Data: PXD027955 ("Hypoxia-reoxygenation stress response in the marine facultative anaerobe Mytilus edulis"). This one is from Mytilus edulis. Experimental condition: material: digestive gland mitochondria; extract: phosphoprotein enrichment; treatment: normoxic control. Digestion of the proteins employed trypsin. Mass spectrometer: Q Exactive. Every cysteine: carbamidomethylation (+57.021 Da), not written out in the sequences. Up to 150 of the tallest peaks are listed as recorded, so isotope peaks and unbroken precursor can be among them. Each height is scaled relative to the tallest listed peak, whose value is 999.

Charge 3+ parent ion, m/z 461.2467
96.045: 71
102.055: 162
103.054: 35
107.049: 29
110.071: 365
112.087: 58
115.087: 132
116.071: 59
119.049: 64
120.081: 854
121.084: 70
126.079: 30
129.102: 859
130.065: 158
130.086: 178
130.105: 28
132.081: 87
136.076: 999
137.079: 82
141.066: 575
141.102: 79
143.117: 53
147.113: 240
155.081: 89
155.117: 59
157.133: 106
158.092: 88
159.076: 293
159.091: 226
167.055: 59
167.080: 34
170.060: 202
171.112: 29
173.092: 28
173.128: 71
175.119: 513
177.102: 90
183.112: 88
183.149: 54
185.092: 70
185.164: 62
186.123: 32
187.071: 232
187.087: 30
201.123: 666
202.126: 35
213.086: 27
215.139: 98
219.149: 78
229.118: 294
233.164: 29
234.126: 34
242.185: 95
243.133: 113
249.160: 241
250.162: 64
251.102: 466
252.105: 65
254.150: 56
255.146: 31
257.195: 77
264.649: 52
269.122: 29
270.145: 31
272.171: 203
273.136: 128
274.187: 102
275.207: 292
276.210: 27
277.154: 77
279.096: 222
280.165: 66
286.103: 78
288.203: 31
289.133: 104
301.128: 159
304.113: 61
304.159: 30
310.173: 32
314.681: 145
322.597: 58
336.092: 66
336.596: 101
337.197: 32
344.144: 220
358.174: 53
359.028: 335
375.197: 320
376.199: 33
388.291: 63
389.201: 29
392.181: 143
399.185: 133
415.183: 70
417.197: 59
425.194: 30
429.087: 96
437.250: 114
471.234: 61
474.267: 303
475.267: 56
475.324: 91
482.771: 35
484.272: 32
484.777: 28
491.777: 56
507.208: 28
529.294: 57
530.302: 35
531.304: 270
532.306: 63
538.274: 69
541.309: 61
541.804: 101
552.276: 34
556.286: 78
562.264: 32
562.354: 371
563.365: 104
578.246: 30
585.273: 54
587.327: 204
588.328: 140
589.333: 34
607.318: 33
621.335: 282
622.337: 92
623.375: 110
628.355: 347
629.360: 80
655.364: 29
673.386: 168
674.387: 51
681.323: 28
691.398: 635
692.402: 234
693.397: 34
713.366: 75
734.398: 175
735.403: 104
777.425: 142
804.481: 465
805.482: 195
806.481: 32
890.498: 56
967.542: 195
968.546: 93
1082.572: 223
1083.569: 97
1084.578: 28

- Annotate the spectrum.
  102.055 is imm E; 129.102 is y_1-H2O; 130.086 is y_1-NH3; 130.105 is y_1-H2O iso1; 136.076 is imm Y; 137.079 is imm Y iso1; 147.113 is y_1; 159.076 is a_2; 187.071 is b_2; 257.195 is y_2-H2O; 275.207 is y_2; 276.210 is y_2 iso1; 286.103 is internal-ESS-H2O; 304.113 is internal-ESS; 337.197 is y_6-H2O²⁺; 344.144 is internal-DLD; 388.291 is y_3; 392.181 is internal-LDY; 415.183 is b_4; 417.197 is internal-IESS; 475.324 is y_4; 484.272 is y_8²⁺; 484.777 is y_8²⁺ iso1; 507.208 is internal-DLDY; 562.354 is y_5; 578.246 is b_5; 673.386 is y_6-H2O; 674.387 is y_6-H2O iso1; 691.398 is y_6; 692.402 is y_6 iso1; 804.481 is y_7; 805.482 is y_7 iso1; 806.481 is y_7 iso2; 967.542 is y_8; 968.546 is y_8 iso1; 1082.572 is y_9; 1083.569 is y_9 iso1; 1084.578 is y_9 iso2

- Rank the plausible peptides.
  ADLDYIESSIKK [0.99]

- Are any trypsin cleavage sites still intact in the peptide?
  The missed-cleavage count is 1, with no cut after K11.

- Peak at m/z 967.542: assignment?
  The m/z 967.542 peak is y_8, meaning the last 8 residues (YIESSIKK), charge 1+.

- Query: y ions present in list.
  y1, y2, y3, y4, y5, y6, y7, y8 and y9.